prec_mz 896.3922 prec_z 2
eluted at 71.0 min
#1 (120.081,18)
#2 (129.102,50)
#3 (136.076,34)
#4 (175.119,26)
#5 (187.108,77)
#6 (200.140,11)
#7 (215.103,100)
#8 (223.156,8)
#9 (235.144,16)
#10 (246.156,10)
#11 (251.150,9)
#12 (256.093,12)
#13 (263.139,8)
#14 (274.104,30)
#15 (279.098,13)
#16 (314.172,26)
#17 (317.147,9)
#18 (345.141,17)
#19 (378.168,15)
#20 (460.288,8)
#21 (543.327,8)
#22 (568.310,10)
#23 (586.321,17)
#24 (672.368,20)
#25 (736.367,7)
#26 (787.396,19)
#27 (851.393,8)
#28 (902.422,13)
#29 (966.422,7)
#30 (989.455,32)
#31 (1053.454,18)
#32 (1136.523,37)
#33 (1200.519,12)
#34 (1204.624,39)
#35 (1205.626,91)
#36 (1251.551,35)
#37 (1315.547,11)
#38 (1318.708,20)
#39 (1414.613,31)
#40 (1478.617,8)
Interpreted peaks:
175.119: y(1)
246.156: y(2)
460.288: y(4)
736.367: y(6)
851.393: y(7)
966.422: y(8)
1053.454: y(9)
1200.519: y(10)
1315.547: y(11)
1478.617: y(12)
215.103: b(2)
314.172: b(3)
543.327: y(5)-CH4SO
672.368: y(6)-CH4SO
787.396: y(7)-CH4SO
902.422: y(8)-CH4SO
989.455: y(9)-CH4SO
1136.523: y(10)-CH4SO
1251.551: y(11)-CH4SO
1414.613: y(12)-CH4SO
187.108: a(2)
378.168: int VYD
120.081: imm(F)
136.076: imm(Y)
Best match: DVVYDFSDDEM[Oxidation]TLAR
Reliability: 99%
PTMs: oxidation on M11
Elemental formula: C76H114N18O30S
Calculated monoisotopic mass: 1790.7669 Da
Error: +1.6 ppm
Backbone bonds with an ion: 11 of 14
Protein: Aminopeptidase (TDE_2337, Q73K83)
Location: 53-67
Taxon: Treponema denticola
Observed mass: 1790.770 Da
Probable co-eluting peptide: ASDAKLPEVSELEFVR/2 at m/z 895.47, with b(3) 274.104, b(4) 345.141, b(6) 586.321, y(10) 1204.624

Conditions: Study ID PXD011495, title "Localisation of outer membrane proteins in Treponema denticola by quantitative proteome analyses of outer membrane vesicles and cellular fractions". This sample is of Treponema denticola ATCC 35405 origin. Experimental condition: strain: ATCC 35405. Proteins were subjected to digestion with trypsin. Fragment spectra were generated by HCD and measured on Q Exactive.